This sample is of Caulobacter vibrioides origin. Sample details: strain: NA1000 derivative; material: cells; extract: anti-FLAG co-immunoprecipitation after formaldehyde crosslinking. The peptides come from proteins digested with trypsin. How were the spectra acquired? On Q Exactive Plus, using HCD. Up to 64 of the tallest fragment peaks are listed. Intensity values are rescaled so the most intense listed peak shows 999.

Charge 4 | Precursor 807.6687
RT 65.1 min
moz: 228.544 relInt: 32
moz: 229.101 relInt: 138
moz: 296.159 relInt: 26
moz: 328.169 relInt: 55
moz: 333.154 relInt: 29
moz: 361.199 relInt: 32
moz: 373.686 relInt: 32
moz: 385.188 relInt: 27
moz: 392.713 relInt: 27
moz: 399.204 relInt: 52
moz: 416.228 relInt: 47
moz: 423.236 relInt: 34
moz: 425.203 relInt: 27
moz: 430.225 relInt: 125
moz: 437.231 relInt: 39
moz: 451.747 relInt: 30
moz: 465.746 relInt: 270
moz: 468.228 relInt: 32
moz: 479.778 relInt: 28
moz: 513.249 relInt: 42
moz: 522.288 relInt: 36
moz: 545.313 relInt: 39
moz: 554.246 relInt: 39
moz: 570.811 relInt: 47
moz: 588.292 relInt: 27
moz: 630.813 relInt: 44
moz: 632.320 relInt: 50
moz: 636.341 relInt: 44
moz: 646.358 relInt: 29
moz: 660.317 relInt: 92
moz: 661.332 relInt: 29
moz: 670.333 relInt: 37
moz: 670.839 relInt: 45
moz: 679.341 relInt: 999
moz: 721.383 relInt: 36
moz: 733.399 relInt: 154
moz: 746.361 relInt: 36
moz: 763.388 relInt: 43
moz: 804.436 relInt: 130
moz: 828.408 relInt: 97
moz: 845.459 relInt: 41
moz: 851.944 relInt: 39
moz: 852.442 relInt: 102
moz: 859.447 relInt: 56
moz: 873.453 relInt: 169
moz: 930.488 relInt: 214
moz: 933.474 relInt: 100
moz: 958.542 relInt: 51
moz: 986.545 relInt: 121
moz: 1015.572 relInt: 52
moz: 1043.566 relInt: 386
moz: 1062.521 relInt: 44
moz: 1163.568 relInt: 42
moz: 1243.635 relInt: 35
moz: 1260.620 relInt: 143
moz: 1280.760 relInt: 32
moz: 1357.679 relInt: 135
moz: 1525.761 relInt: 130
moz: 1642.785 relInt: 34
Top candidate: [Carbamidomethyl]-RKGMDTLALPMVANFPAPPTEEASTAIWR (15%) or RKGM[Carbamidomethyl]DTLALPMVANFPAPPTEEASTAIWR (10%) or RKGMD[Carbamidomethyl]TLALPMVANFPAPPTEEASTAIWR (5%)
The peaks do not settle the modification site.
Precursor neutral mass: 3226.646 Da
Assigned peaks for the first candidate: y2 (361.20), y4 (545.31), y5 (646.36), y6 (733.40), y7 (804.44), y8 (933.47), y9 (1062.52), y10 (1163.57), y11 (1260.62), y11++ (630.81), y12 (1357.68), y12++ (679.34), y14 (1525.76), y14++ (763.39), b6 (746.36), b6++ (373.69), b7 (859.45), b7++ (430.23), b8 (930.49), b8++ (465.75), b9 (1043.57), b9++ (522.29), b10++ (570.81), b11++ (636.34), b13++ (721.38), b15++ (851.94), y12-H2O++ (670.33), y12-NH3++ (670.84), y15-NH3++ (828.41), a9 (1015.57), PM internal (229.10), PPT internal (296.16), PMV internal (328.17), ANF internal (333.15), PMVA internal (399.20), PPTE internal (425.20), PMVAN internal (513.25), PPTEE internal (554.25), PMVANF internal (660.32)